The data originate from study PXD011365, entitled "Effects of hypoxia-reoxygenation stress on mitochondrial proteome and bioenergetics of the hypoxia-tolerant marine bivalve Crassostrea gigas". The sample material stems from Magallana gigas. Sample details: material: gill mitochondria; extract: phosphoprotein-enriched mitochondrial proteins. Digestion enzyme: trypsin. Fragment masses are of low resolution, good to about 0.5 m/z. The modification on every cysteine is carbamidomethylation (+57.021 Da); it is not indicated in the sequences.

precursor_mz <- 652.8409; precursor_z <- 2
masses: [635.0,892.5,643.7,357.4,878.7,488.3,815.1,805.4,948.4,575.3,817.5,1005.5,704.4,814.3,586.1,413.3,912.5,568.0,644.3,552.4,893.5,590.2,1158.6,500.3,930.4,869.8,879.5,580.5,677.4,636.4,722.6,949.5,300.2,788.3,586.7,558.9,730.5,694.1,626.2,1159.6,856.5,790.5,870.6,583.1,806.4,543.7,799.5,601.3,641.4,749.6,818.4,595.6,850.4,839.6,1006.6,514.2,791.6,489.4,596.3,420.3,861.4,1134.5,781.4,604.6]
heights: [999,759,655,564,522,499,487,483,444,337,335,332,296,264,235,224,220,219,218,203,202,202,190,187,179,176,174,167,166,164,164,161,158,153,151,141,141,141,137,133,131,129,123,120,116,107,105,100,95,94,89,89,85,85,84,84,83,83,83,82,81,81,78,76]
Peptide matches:
1. GLELSTESMPIK (prob. 99%)
PTMs: none; Molecular formula: C56H97N13O20S; Mass error: -1.6 ppm; Explained intensity: 52%; Cleavages seen: 9 of 11; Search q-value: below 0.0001; Order not fixed by the main ion series: G1-L2, P10-I11
Peaks accounted for:
ion	m/z
b3	300.2
y3	357.4
b4	413.3
y4	488.3
y4+i	489.4
b5	500.3
y10(2+)	568.0
y5	575.3
b6	601.3
p-H2O(2+)	643.7
y6	704.4
b7	730.5
b8-H2O	799.5
y7	805.4
y7+i	806.4
b8	817.5
b8+i	818.4
y8	892.5
y8+i	893.5
b9-H2O	930.4
b9	948.4
b9+i	949.5
y9	1005.5
y9+i	1006.6
y10	1134.5
b11	1158.6
b11+i	1159.6